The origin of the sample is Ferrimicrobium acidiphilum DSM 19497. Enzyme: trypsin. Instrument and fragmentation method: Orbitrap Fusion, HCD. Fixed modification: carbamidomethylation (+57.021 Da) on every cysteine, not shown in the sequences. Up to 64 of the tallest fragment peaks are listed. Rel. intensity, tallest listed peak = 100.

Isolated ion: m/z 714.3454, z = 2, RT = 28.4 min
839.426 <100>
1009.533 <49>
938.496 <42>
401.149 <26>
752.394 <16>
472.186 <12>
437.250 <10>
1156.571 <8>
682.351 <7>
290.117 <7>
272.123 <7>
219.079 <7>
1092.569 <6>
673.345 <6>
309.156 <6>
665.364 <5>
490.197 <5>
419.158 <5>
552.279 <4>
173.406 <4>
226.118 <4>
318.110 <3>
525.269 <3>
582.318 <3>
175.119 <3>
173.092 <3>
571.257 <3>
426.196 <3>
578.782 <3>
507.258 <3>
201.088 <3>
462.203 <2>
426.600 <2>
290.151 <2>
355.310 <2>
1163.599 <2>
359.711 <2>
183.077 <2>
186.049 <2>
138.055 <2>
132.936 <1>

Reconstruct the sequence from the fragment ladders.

The 2+ precursor ion, m/z 714.3454, has neutral mass 1426.676 Da.

Here is the y series, read from the C-terminus and starting from water plus a proton (19.018):
y1 175.119: +156.101 = R
y3 437.250: +262.131 = a gap that could be V + Y
y4 552.279: +115.029 = D
y5 665.364: +113.085 = L/I
y6 752.394: +87.030 = S
y7 839.426: +87.032 = S
y8 938.496: +99.070 = V
y9 1009.533: +71.037 = A
y10 1156.571: +147.038 = M(+15.99)
What remains between the final y ion and the whole peptide (MH+)? 271.11 = a gap that could be D + R

The b ladder begins at 1.007 (a proton) and is read from the N-terminus:
b2 201.088: +200.081 = a gap that could be A + E
b3 272.123: +71.035 = A
b4 419.158: +147.035 = M(+15.99)
b5 490.197: +71.039 = A

Together the steps give (200.081 Da)AM[Oxidation]AVSSLD(262.131 Da)R, with each open stretch written as its mass. L = Leu or Ile.

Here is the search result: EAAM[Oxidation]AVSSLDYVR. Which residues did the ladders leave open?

- EA: calculated 200.080, observed 200.081
- YV: calculated 262.132, observed 262.131
Whole peptide: calculated 1426.676 Da, measured 1426.676.

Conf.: 99%
Ion assignments:
173.09,a(2)
175.12,y(1)
183.08,b(2)-H2O
201.09,b(2)
219.08,internal-AM[Oxidation]
272.12,b(3)
290.12,internal-AAM[Oxidation]
401.15,b(4)-H2O
419.16,b(4)
426.20,b(5)-CH4SO
437.25,y(3)
462.20,a(5)
472.19,b(5)-H2O
490.20,b(5)
525.27,b(6)-CH4SO
552.28,y(4)
571.26,b(6)-H2O
578.78,y(10)^2
665.36,y(5)
682.35,precursor-CH4SO^2
752.39,y(6)
839.43,y(7)
938.50,y(8)
1009.53,y(9)
1092.57,y(10)-CH4SO
1156.57,y(10)
1163.60,y(11)-CH4SO